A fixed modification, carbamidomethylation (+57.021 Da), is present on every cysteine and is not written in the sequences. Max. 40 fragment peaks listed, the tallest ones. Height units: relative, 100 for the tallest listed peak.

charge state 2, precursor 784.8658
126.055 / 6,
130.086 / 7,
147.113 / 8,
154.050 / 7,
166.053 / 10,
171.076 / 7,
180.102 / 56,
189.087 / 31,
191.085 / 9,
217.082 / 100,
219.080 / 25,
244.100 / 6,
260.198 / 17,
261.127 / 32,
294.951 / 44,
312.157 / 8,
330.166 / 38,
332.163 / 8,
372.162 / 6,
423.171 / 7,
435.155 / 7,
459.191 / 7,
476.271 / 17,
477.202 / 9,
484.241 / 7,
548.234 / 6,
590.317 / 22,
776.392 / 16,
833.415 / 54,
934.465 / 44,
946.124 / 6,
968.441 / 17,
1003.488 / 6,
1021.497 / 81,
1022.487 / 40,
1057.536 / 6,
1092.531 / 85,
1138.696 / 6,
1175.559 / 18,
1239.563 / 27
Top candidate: SEIM(ox)ASTGWNSELK
Probability correct: 0.99
Cleavages seen: 11 of 13; Measured neutral mass: 1567.717 Da
Identified fragments: y1+ 147.113, y2+ 260.198, y4+ 476.271, y5+ 590.317, y6+ 776.392, y7+ 833.415, y8+ 934.465, y9+ 1021.497, y10+ 1092.531, y11+ 1239.563, b2+ 217.082, b3+ 330.166, b4+ 477.202, b5+ 548.234, y1-NH3+ 130.086, y9-H2O+ 1003.488, b3-H2O+ 312.157, b4-H2O+ 459.191, b5-CH4SO+ 484.241, a2+ 189.087, M(ox)A-CO internal 191.085, M(ox)A internal 219.080, IM(ox) internal 261.127, IM(ox)A internal 332.163

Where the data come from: Sample species: Homo sapiens. Ions fragmented via HCD.